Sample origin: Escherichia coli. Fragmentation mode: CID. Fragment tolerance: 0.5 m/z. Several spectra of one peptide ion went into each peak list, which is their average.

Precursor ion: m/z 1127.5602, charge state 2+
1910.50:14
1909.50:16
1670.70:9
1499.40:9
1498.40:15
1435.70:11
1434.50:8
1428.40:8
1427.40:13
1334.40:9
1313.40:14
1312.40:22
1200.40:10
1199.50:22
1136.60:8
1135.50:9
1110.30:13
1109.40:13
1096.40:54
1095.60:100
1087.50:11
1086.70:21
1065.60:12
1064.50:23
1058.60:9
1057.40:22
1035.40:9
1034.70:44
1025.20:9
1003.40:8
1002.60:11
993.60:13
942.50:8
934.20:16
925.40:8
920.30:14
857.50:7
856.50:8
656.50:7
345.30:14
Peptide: ADNSPVTAADIAAHTVIM[+15.9949]DGLR - 99%
PTMs: oxidation on M18; From protein: 3'(2'),5'-bisphosphate nucleotidase CysQ (cysQ, P22255); Residues: 32-53; Protein's organism: Escherichia coli; Order taken from the database: A1-D2, N3-S4, P5-V6, T7-A8, V16-D19, G20-R22
Assignments: y3+ at 345.30; y8+ at 920.30; y9+ at 1057.40; y11+ at 1199.50; y12+ at 1312.40; y12++ at 656.50; y13+ at 1427.40; y14+ at 1498.40; y16+ at 1670.70; y18++ at 934.20; y20++ at 1034.70; b10+ at 942.50; b14+ at 1334.40; b15+ at 1435.70; b19+ at 1909.50; b12-NH3+ at 1109.40; y9+ 13C at 1058.60; y11+ 13C at 1200.40; y12+ 13C at 1313.40; y13+ 13C at 1428.40; y14+ 13C at 1499.40; b19+ 13C at 1910.50